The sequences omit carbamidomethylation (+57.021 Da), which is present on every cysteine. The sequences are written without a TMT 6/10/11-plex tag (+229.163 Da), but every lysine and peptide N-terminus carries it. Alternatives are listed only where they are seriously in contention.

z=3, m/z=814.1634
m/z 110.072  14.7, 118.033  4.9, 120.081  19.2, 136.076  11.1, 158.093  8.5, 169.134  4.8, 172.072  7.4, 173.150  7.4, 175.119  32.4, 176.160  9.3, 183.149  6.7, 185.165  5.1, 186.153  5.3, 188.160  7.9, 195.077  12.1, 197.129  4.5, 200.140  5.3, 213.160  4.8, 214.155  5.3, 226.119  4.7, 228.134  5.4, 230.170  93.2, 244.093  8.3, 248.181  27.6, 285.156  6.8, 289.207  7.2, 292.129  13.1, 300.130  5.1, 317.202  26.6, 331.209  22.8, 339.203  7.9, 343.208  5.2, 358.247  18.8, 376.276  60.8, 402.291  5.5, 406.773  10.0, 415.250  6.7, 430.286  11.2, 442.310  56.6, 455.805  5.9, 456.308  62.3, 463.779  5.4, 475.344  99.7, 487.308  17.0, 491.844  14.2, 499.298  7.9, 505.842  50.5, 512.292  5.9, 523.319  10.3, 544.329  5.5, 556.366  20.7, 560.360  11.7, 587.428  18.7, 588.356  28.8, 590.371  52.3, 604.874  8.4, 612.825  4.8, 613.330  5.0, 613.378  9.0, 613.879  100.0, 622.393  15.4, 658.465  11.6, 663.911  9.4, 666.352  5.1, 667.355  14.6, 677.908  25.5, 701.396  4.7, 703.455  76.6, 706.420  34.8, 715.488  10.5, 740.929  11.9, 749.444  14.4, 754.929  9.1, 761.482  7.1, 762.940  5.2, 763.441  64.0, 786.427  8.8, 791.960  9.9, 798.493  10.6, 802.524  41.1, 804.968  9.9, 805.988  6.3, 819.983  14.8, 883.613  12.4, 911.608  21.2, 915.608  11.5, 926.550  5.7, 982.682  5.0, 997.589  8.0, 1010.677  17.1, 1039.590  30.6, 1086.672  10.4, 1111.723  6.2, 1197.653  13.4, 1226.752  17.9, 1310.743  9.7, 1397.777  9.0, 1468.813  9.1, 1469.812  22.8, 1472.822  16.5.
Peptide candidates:
#1 KAGPVVTDQGNLVLDVK 99%
PTMs: only the fixed ones; Monoisotopic mass: 2439.4669 Da; Matched intensity: 59%; Bonds covered: 16 of 16; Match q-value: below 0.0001; Measured neutral mass: 2439.468 Da; Residues the ladder does not order: none
Fragment assignments:
| m/z | ion |
|---|---|
| 169.134 | int(PV-CO) |
| 172.072 | int(GN) |
| 185.165 | int(LV-CO) |
| 197.129 | int(PV) |
| 200.140 | int(NL-CO) |
| 213.160 | int(LV) |
| 226.119 | int(AGP) |
| 228.134 | int(NL) |
| 230.170 | whole tag |
| 244.093 | int(DQ) |
| 285.156 | int(GNL) |
| 300.130 | int(QGN) |
| 358.247 | b3 2+ |
| 376.276 | y1 |
| 406.773 | b4 2+ |
| 456.308 | b5 2+ |
| 475.344 | y2 |
| 505.842 | b6 2+ |
| 556.366 | b7 2+ |
| 587.428 | b1 |
| 590.371 | y3 |
| 604.874 | b8-H2O 2+ |
| 613.879 | b8 2+ |
| 658.465 | b2 |
| 677.908 | b9 2+ |
| 703.455 | y4 |
| 706.420 | b10 2+ |
| 715.488 | b3 |
| 754.929 | b11-NH3 2+ |
| 763.441 | b11 2+ |
| 802.524 | y5 |
| 819.983 | b12 2+ |
| 883.613 | a5 |
| 911.608 | b5 |
| 915.608 | y6 |
| 982.682 | a6 |
| 1010.677 | b6 |
| 1086.672 | y8 |
| 1111.723 | b7 |
| 1226.752 | b8 |

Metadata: Sampled organism(s): Synechococcus elongatus PCC 7942 = FACHB-805. Sample details: strain: PCC 7942. Protease for the digest: trypsin. The mass spectrometer used for acquisition was Q Exactive HF.